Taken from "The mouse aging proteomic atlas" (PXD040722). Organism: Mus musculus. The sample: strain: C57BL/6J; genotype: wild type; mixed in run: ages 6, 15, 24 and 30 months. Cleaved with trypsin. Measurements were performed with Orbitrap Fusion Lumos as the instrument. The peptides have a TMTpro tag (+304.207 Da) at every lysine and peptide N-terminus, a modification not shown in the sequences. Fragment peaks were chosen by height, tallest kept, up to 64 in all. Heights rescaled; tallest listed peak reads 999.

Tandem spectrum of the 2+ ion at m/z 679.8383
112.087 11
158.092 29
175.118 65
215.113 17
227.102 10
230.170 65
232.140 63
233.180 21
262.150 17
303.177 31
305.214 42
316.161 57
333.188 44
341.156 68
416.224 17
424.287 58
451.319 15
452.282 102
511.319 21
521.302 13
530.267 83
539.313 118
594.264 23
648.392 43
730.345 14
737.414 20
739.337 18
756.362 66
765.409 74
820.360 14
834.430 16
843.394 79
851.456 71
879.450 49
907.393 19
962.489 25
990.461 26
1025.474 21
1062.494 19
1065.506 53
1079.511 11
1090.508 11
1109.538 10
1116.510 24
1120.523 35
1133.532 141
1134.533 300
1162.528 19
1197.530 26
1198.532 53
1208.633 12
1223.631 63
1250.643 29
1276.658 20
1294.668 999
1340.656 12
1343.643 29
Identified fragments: [(175.118, "y1"), (232.140, "y2"), (333.188, "y3"), (594.264, "y5"), (820.360, "y7"), (907.393, "y8"), (452.282, "b1"), (539.313, "b2"), (765.409, "b4"), (879.450, "b5"), (158.092, "y1-NH3"), (215.113, "y2-NH3"), (316.161, "y3-NH3"), (416.224, "y4-CH4SO"), (530.267, "y5-CH4SO"), (756.362, "y7-CH4SO"), (843.394, "y8-CH4SO"), (521.302, "b2-H2O"), (962.489, "b6-CH4SO"), (424.287, "a1"), (511.319, "a2"), (737.414, "a4"), (851.456, "a5"), (112.087, "imm. R-NH3"), (305.214, "tag ion")]
Peptide matches:
- FSPENM[Oxidation]TGR (prob. 0.99)
PTMs: oxidation on M6
Calculated mass: 1357.6621 Da
Error: -0.0 ppm
Matched intensity: 35%
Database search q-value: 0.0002
Protein: Cytochrome P450 4B1 (Cyp4b1, Q64462)
Protein positions: 430-438
Protein's organism: Mus musculus
Observed mass: 1357.662 Da